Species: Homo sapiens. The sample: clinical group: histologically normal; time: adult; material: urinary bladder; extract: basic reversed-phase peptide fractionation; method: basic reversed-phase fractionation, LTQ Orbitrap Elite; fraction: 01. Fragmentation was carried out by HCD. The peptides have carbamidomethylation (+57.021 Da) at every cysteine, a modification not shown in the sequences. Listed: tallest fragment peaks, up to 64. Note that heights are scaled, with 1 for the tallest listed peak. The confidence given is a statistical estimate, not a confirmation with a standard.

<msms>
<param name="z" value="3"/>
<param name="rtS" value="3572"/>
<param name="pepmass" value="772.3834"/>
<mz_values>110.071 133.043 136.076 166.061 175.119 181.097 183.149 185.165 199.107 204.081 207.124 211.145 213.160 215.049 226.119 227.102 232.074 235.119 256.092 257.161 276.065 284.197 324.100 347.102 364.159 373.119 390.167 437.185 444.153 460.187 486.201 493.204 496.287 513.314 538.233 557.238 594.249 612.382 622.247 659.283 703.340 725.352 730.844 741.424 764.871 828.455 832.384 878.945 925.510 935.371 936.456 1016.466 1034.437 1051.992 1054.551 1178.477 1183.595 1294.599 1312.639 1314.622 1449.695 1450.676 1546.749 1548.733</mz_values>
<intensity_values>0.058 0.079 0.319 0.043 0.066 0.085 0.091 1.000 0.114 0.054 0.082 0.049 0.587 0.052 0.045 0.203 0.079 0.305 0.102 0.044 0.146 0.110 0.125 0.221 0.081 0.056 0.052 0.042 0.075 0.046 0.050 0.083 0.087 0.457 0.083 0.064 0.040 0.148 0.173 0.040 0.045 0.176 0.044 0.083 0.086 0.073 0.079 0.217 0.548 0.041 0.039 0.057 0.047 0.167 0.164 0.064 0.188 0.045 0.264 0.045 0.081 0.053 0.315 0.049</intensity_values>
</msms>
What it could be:
1. VLACDPLPHEEEPSEVPQLR 0.99
Elemental formula: C100H159N27O34S | Theoretical neutral mass: 2314.1263 Da | Precursor mass error: +0.9 ppm | Organism: Homo sapiens | Residues the ladder does not order: V1-L2, P6-L7, P17-L19
Peak assignments:
110.071	H immonium
133.043	C(cam) immonium
175.119	y1
183.149	int PL-CO
185.165	a2
199.107	int EP-CO
204.081	int AC-CO
207.124	int PH-CO
211.145	int PL
213.160	b2
226.119	int PQ
227.102	int EP
232.074	int AC
235.119	int PH
257.161	y4++
276.065	int CD
284.197	b3
347.102	int ACD
364.159	int PHE
373.119	int CDP
444.153	int ACDP
460.187	int LACD
486.201	int CDPL
493.204	int PHEE
496.287	y4-NH3
513.314	y4
612.382	y5
622.247	int PHEEE
703.340	int PLPHEE
725.352	y12++
741.424	y6
764.871	y13-H2O++
828.455	y7
878.945	y15++
925.510	y8
936.456	y16++
1016.466	y17++
1051.992	y18++
1054.551	y9
1183.595	y10
1312.639	y11
1449.695	y12
1546.749	y13